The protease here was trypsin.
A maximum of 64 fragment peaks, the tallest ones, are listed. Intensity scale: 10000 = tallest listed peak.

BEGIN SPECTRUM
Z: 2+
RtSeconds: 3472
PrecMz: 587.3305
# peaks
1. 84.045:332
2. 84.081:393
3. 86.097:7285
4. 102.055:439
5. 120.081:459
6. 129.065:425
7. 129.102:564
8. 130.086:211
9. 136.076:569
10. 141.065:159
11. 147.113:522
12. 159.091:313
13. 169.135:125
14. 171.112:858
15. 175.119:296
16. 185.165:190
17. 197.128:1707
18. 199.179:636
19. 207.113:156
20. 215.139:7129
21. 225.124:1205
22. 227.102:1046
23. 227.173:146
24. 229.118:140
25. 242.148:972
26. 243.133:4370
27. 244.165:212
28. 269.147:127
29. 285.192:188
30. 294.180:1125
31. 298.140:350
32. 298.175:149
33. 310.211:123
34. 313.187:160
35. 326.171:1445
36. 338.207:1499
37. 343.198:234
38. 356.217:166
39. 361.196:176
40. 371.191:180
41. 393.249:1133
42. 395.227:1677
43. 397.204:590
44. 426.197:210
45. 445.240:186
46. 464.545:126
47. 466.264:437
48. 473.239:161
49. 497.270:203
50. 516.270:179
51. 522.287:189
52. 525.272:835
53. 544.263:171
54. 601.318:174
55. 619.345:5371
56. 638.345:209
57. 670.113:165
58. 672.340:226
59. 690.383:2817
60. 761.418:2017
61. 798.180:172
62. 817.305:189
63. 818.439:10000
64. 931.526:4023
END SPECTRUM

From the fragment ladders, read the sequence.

Taking the precursor at m/z 587.3305 with its charge of 2+, we get a neutral mass of 1172.646 Da.

y series, reading in from the C-terminus, initial value water plus a proton (19.018):
y1 147.113: +128.095 = K
y2 294.180: +147.067 = F
y3 393.249: +99.069 = V
y4 522.287: +129.038 = E
y5 619.345: +97.058 = P
y6 690.383: +71.038 = A
y7 761.418: +71.035 = A
y8 818.439: +57.021 = G
y9 931.526: +113.087 = L/I
Remainder from the last y ion to MH+: 242.13 = a gap that may be E + L/I, or K + N (this step gives no order)

b series | from N-terminus | start H+ (1.007):
b2 243.133: +242.126 = a gap that may be E + L/I, or K + N (this step gives no order)
b3 356.217: +113.084 = L/I

Sequence with mass gaps: [gap 242.126]LGAAPEVFK. Mass does not tell L from I, so L stands for either.

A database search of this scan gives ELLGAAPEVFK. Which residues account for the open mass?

242.126: EL, 242.127 by calculation
Whole peptide: calculated 1172.644 Da, measured 1172.646.

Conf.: 99%
Fragment ions: imm(E-H2O) (84.045), imm(K-NH3) (84.081), imm(L/I) (86.097), a(1) (102.055), imm(F) (120.081), int(GA) (129.065), y(1)-H2O (129.102), y(1)-NH3 (130.086), y(1) (147.113), int(LG) (171.112), int(LL-CO) (199.179), a(2) (215.139), b(2)-H2O (225.124), int(PE) (227.102), int(LL) (227.173), int(EV) (229.118), int(LGA) (242.148), b(2) (243.133), y(2) (294.180), int(APE) (298.140), int(LGAA) (313.187), int(PEV) (326.171), b(3)-H2O (338.207), b(3) (356.217), y(3) (393.249), b(4)-H2O (395.227), y(9)^2+ (466.264), int(PEVF) (473.239), y(4) (522.287), y(5) (619.345), y(6) (690.383), y(7) (761.418), y(8) (818.439), y(9) (931.526)